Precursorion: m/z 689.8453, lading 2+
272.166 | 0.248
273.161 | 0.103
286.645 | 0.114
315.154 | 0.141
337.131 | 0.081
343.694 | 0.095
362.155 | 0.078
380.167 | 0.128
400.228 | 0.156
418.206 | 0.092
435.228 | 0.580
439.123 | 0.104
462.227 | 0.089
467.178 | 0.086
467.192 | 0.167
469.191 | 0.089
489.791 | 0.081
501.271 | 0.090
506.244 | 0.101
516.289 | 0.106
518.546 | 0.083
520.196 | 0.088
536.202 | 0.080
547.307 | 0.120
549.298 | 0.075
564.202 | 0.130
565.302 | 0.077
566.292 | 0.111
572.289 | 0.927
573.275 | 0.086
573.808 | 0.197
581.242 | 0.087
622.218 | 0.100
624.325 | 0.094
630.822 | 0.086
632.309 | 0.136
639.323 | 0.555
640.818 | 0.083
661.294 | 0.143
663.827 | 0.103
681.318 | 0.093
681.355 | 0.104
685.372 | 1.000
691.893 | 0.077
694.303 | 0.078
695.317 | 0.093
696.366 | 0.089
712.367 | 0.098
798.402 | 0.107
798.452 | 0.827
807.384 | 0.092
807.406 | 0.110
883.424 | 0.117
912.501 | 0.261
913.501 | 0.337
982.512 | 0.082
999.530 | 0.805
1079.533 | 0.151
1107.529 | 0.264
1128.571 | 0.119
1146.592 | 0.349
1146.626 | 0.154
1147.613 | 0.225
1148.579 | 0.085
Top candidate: TMFSNLIHYPR
Estimated confidence: high
Mass error: -7.5 ppm
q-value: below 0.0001
Measured neutral mass: 1377.676 Da
Residues the ladder does not order: P10-R11
Fragment annotation:
mz,ion
272.166,y2
362.155,b3-H2O
380.167,b3
418.206,y3-NH3
435.228,y3
467.192,b4
564.202,b5-NH3
565.302,y9-NH3++
572.289,y4
573.808,y9++
581.242,b5
630.822,y10-NH3++
639.323,y10++
685.372,y5
798.452,y6
807.406,b7
912.501,y7
982.512,y8-NH3
999.530,y8
1079.533,a9
1107.529,b9
1128.571,y9-H2O
1146.592,y9

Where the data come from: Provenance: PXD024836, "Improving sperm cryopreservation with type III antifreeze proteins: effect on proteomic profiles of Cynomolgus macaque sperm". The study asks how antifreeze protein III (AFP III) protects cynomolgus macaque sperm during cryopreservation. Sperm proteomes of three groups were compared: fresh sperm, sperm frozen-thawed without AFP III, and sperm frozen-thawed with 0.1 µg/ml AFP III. Conditions of this sample: organism: Macaca fascicularis; material: sperm. Digestion was done with trypsin. Spectra were acquired on timsTOF Pro.